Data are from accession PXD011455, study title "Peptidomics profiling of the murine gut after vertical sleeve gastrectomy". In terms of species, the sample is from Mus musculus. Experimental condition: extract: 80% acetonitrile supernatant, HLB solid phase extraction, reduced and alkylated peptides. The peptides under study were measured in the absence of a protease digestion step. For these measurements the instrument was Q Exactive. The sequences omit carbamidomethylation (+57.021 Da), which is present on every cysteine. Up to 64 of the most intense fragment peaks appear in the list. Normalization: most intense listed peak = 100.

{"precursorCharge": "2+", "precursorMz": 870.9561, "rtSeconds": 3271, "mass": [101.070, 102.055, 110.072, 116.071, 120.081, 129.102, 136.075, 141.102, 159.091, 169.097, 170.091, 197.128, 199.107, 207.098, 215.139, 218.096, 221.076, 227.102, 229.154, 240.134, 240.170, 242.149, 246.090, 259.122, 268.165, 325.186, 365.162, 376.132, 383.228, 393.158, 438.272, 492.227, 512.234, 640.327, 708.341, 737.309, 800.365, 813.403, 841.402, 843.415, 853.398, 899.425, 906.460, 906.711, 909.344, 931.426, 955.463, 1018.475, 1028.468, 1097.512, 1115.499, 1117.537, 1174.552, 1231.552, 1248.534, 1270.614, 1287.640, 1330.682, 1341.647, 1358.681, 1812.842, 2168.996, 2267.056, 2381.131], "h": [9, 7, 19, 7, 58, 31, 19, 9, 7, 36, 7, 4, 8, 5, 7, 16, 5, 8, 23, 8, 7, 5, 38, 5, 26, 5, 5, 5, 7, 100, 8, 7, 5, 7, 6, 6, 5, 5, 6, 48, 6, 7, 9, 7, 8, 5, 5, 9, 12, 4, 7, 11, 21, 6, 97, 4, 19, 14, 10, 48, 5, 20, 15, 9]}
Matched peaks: y1 (116.071) | y2 (215.139) | y4 (383.228) | b9 (1018.475) | b10 (1117.537) | b11 (1174.552) | b12 (1287.640) | b13 (1358.681) | y2-18 (197.128) | y3-18 (268.165) | b2-18 (169.097) | b12-17 (1270.614) | b13-17 (1341.647) | a13 (1330.682) | int APA (240.134) | int GLA (242.149) | imm Q (101.070) | imm F (120.081)
Peptide call: SVFDRGNNQVGLAPAVP
Probability: 0.90
Modified residues: none
Formula: C76H121N23O24
Error: +1.2 ppm
Explained intensity: 32%
Backbone bonds with an ion: 7 of 16
Taxon: Mus musculus
Precursor neutral mass: 1739.898 Da